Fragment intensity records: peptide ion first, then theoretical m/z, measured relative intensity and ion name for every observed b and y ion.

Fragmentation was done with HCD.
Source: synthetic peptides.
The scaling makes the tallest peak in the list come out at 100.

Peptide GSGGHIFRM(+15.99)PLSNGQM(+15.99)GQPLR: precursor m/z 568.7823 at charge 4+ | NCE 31
- 145.061/8 (b2)
- 175.119/23 (y1)
- 193.132/8 (y3(2+))
- 202.082/2 (b3)
- 259.104/3 (b4)
- 288.203/6 (y2)
- 359.189/5 (y6(2+))
- 385.256/100 (y3)
- 396.163/10 (b5)
- 423.219/3 (y7(2+))
- 476.566/9 (b14(3+))
- 480.229/8 (b9(2+))
- 509.247/10 (b6)
- 513.314/5 (y4)
- 552.267/2 (y10(2+))
- 570.336/57 (y5)
- 585.298/19 (b11(2+))
- 628.814/11 (b12(2+))
- 656.315/2 (b7)
- 685.835/14 (b13(2+))
- 714.346/30 (b14(2+))
- 717.371/30 (y6)
- 778.375/22 (b15(2+))
- 812.416/5 (b8)
- 959.452/3 (b9)

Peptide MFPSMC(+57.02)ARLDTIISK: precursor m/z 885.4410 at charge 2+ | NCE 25
- 147.113/7 (y1)
- 234.145/33 (y2)
- 279.116/7 (b2)
- 347.229/15 (y3)
- 460.313/3 (y4)
- 561.361/10 (y5)
- 655.788/7 (b11(2+))
- 712.330/3 (b12(2+))
- 746.387/100 (y13(2+))
- 768.872/3 (b13(2+))
- 812.388/3 (b14(2+))
- 819.921/9 (y14(2+))
- 1209.521/7 (b10)
- 1310.569/3 (b11)
- 1394.713/3 (y12)
- 1423.653/14 (b12)
- 1491.766/11 (y13)
- 1536.737/20 (b13)

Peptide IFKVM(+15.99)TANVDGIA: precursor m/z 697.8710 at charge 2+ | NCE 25
- 203.139/21 (y2)
- 260.160/8 (y3)
- 261.160/18 (b2)
- 375.187/7 (y4)
- 389.255/7 (b3)
- 461.247/10 (b8(2+))
- 474.256/4 (y5)
- 488.323/9 (b4)
- 510.781/15 (b9(2+))
- 568.294/24 (b10(2+))
- 588.299/33 (y6)
- 596.805/93 (b11(2+))
- 635.359/25 (b5)
- 641.329/2 (y12(2+))
- 653.347/29 (b12(2+))
- 659.336/2 (y7)
- 736.406/8 (b6)
- 760.384/7 (y8)
- 807.443/15 (b7)
- 921.486/16 (b8)
- 1006.487/2 (y10)
- 1020.555/20 (b9)
- 1134.582/8 (y11)
- 1135.582/22 (b10)
- 1192.603/100 (b11)
- 1281.651/2 (y12)

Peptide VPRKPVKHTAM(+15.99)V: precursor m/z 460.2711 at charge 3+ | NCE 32
- 118.086/29 (y1)
- 197.128/4 (b2)
- 265.122/33 (y2)
- 289.692/14 (b5(2+))
- 336.159/4 (y3)
- 339.227/8 (b6(2+))
- 353.230/8 (b3)
- 403.274/18 (b7(2+))
- 471.803/18 (b8(2+))
- 481.325/33 (b4)
- 522.327/20 (b9(2+))
- 557.846/100 (b10(2+))
- 574.265/6 (y5)
- 578.377/31 (b5)
- 591.842/4 (y10(2+))
- 631.364/65 (b11(2+))
- 640.369/71 (y11(2+))
- 677.446/27 (b6)
- 702.360/8 (y6)
- 805.541/20 (b7)

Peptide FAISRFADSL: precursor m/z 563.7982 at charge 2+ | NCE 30
- 132.102/18 (y1)
- 219.113/43 (b2)
- 219.134/18 (y2)
- 332.197/7 (b3)
- 454.745/8 (y8(2+))
- 575.330/8 (b5)
- 793.436/14 (b7)
- 795.400/50 (y7)
- 908.484/100 (y8)
- 979.521/32 (y9)
- 995.495/16 (b9)

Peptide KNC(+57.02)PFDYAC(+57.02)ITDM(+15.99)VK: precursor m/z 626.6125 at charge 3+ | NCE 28
- 147.113/9 (y1)
- 243.145/1 (b2)
- 246.181/4 (y2)
- 305.149/2 (y5(2+))
- 324.152/1 (b5(2+))
- 361.691/4 (y6(2+))
- 381.666/7 (b6(2+))
- 393.217/8 (y3)
- 403.176/13 (b3)
- 441.707/20 (y7(2+))
- 463.197/8 (b7(2+))
- 477.225/3 (y8(2+))
- 498.716/11 (b8(2+))
- 500.229/3 (b4)
- 508.244/17 (y4)
- 558.757/2 (y9(2+))
- 578.731/7 (b9(2+))
- 609.291/100 (y5)
- 635.273/1 (b10(2+))
- 647.297/7 (b5)
- 685.797/1 (b11(2+))
- 722.375/54 (y6)
- 738.331/3 (y12(2+))
- 762.324/50 (b6)
- 866.362/2 (b14(2+))
- 882.406/52 (y7)
- 925.387/28 (b7)
- 953.443/14 (y8)
- 996.424/24 (b8)
- 1116.506/2 (y9)
- 1156.455/12 (b9)
- 1231.533/2 (y10)

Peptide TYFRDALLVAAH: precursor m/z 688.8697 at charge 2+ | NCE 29
- 156.077/100 (y1)
- 227.114/31 (y2)
- 265.118/2 (b2)
- 298.151/22 (y3)
- 397.219/7 (y4)
- 434.222/1 (b7(2+))
- 490.764/7 (b8(2+))
- 510.303/2 (y5)
- 540.298/7 (b9(2+))
- 556.814/1 (y10(2+))
- 568.288/1 (b4)
- 575.816/3 (b10(2+))
- 683.315/2 (b5)
- 754.352/1 (b6)
- 867.436/6 (b7)
- 980.520/13 (b8)
- 1079.588/12 (b9)
- 1150.625/15 (b10)
- 1221.663/33 (b11)

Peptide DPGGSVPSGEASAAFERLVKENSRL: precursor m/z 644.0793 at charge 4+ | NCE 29
- 132.102/3 (y1)
- 213.087/9 (b2)
- 270.108/7 (b3)
- 327.130/6 (b4)
- 414.162/7 (b5)
- 487.944/1 (y12(3+))
- 489.278/2 (y4)
- 511.623/2 (y13(3+))
- 513.230/19 (b6)
- 540.634/6 (y14(3+))
- 557.838/2 (y9(2+))
- 564.313/6 (y15(3+))
- 607.327/2 (y16(3+))
- 618.321/4 (y5)
- 622.359/3 (y10(2+))
- 626.334/4 (y17(3+))
- 655.345/2 (y18(3+))
- 687.696/100 (y19(3+))
- 695.894/13 (y11(2+))
- 697.315/2 (b8)
- 720.718/8 (y20(3+))
- 731.412/22 (y12(2+))
- 746.416/4 (y6)
- 754.337/3 (b9)
- 766.931/20 (y13(2+))
- 787.743/2 (y23(3+))
- 810.447/33 (y14(2+))
- 845.965/21 (y15(2+))
- 883.379/6 (b10)
- 910.487/4 (y16(2+))
- 938.997/11 (y17(2+))
- 954.416/1 (b11)
- 982.513/15 (y18(2+))
- 1031.040/26 (y19(2+))

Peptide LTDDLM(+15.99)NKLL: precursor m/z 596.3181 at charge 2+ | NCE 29
- 215.139/35 (b2)
- 330.166/2 (b3)
- 373.281/2 (y3)
- 445.193/6 (b4)
- 487.324/8 (y4)
- 489.252/2 (y8(2+))
- 530.771/3 (b9(2+))
- 539.776/9 (y9(2+))
- 634.359/15 (y5)
- 747.443/15 (y6)
- 819.355/4 (b7)
- 862.470/25 (y7)
- 977.497/100 (y8)
- 1060.534/6 (b9)
- 1078.545/51 (y9)

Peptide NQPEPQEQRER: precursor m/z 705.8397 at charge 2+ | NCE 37
- 175.119/33 (y1)
- 243.109/43 (b2)
- 304.162/6 (y2)
- 340.162/3 (b3)
- 460.263/2 (y3)
- 471.741/100 (y7(2+))
- 584.789/80 (y9(2+))
- 588.321/15 (y4)
- 648.818/3 (y10(2+))
- 717.364/2 (y5)
- 942.475/34 (y7)
- 1071.518/2 (y8)
- 1168.571/38 (y9)
- 1236.560/6 (b10)

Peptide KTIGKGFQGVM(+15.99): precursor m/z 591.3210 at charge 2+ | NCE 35
- 166.053/100 (y1)
- 230.150/8 (b2)
- 265.122/12 (y2)
- 322.143/6 (y3)
- 343.234/5 (b3)
- 400.255/4 (b4)
- 450.202/4 (y4)
- 459.264/2 (b9(2+))
- 508.798/2 (b10(2+))
- 527.273/2 (y10(2+))
- 528.350/8 (b5)
- 585.372/2 (b6)
- 654.292/2 (y6)
- 732.440/4 (b7)
- 782.387/3 (y7)
- 839.408/11 (y8)
- 860.499/8 (b8)
- 917.520/6 (b9)
- 952.492/10 (y9)
- 1016.589/9 (b10)
- 1053.540/7 (y10)